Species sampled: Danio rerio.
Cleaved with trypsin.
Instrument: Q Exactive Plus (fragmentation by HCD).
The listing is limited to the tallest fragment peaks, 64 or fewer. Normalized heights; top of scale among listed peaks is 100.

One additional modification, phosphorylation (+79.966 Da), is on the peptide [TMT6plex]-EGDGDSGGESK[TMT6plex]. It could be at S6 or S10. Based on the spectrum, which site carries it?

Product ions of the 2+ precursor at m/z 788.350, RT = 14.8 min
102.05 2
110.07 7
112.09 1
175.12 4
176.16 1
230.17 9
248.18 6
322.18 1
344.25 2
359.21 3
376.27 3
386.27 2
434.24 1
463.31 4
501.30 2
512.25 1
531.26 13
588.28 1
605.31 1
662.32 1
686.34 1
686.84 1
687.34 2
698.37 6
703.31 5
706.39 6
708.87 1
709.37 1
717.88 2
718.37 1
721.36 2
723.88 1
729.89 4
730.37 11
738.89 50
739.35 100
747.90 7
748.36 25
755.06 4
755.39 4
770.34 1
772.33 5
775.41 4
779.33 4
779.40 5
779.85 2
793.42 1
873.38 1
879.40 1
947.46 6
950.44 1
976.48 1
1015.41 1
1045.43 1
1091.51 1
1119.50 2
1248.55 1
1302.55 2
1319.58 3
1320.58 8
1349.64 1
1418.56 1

Take y2 at 463.31 and y5 at 706.39: this evidence fits S6 and not S10. The modification is on S6: [TMT6plex]-EGDGDS[Phospho]GGESK[TMT6plex].

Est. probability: 0.99
Explained peaks:
prec-H3PO4(2+) 739.35
b3 531.26
whole tag 230.17
y8-H3PO4 947.46
y5 706.39
b6-H3PO4 772.33
b5 703.31
y2 463.31
y6-H3PO4 775.41
b1 359.21
y1 376.27
y10-H3PO4 1119.50
imm. E 102.05
b9-H3PO4 1015.41
y8 1045.43
b4 588.28
y6 873.38